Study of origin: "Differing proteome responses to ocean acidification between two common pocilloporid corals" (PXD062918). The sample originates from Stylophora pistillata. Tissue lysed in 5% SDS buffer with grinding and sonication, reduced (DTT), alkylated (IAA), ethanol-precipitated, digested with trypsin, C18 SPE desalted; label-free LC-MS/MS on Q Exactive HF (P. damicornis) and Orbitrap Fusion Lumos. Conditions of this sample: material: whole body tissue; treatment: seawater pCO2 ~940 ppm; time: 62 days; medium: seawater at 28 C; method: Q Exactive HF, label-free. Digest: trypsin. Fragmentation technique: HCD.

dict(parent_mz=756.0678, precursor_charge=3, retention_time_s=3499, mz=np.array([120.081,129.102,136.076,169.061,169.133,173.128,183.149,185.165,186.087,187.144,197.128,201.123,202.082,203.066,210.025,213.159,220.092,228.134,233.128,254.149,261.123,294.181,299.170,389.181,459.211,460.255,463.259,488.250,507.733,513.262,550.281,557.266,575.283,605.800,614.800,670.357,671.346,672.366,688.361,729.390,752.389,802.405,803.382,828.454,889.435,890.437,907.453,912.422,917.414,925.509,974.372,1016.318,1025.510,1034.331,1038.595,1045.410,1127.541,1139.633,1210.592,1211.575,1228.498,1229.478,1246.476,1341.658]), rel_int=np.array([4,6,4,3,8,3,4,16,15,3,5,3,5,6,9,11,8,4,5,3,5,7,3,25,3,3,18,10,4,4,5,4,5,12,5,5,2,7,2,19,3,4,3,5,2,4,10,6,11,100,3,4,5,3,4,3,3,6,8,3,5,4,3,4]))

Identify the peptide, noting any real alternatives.
GQIC(cam)KDTGGPITIPVGPETLGR (prob. 99%)

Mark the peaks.
- y6, 672.366
- y7, 729.390
- y8, 828.454
- y9, 925.509
- y9^2+, 463.259
- y10, 1038.595
- y11, 1139.633
- b2, 186.087
- b3, 299.170
- b7, 803.382
- b9, 917.414
- b10^2+, 507.733
- b11, 1127.541
- b12^2+, 614.800
- b13^2+, 671.346
- b2-NH3, 169.061
- b12-H2O, 1210.592
- b12-NH3, 1211.575
- b12-H2O^2+, 605.800
- internal PV-CO, 169.133
- internal PV, 197.128
- internal PVG, 254.149

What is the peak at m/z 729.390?
Identity of m/z 729.390: y7 - the last 7 residues (GPETLGR), charge 1+.